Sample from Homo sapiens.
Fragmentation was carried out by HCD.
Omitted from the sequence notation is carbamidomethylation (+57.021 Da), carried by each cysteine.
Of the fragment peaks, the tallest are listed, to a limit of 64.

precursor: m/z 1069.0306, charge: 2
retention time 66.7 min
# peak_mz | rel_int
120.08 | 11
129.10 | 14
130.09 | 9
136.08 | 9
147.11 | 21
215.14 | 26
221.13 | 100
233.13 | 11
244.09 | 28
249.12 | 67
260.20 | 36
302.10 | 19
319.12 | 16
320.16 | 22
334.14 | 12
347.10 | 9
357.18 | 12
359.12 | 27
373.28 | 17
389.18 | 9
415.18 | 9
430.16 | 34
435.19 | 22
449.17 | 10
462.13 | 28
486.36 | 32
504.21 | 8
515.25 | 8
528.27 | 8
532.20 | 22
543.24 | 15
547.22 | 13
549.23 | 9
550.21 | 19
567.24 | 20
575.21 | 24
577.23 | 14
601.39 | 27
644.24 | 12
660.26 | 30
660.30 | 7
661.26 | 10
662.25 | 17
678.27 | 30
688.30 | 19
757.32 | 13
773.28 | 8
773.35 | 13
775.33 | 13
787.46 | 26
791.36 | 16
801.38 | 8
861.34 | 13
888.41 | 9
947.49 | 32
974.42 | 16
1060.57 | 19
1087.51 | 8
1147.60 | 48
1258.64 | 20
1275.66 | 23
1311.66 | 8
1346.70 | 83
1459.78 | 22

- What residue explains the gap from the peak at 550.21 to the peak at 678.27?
  Observed 128.06, residue mass 128.06, matched to glutamine (Q).

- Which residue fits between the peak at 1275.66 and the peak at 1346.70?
  For a gap of 71.04, the match is alanine (A), with residue mass 71.04.

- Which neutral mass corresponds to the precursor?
  Mass (neutral) 2136.047 Da, computed as (m/z − 1.00728) × 2.

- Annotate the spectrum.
  a2: 221.13
y12: 1346.70
b2: 249.12
y10: 1147.60
y2: 260.20
ADDQ internal: 430.16
y8: 947.49
y4: 486.36
b6: 678.27
b6-H2O: 660.26
CGED internal: 462.13
DQ internal: 244.09
DDQ internal: 359.12
y5: 601.39
y7: 787.46
y11: 1275.66
y13: 1459.78
b4: 435.19
b3: 320.16
b5-H2O: 532.20
y1: 147.11
y11-NH3: 1258.64
ADD internal: 302.10
y9: 1060.57
b5: 550.21
y3: 373.28
b7: 791.36
y1-H2O: 129.10
b7-H2O: 773.35
FAD internal: 334.14
DQI internal: 357.18
F immonium: 120.08
FADD internal: 449.17
GEDL internal: 415.18
y1-NH3: 130.09
CGE internal: 347.10

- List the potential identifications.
  TFADDQIAQSLCGEDLIIK (prob. 0.99)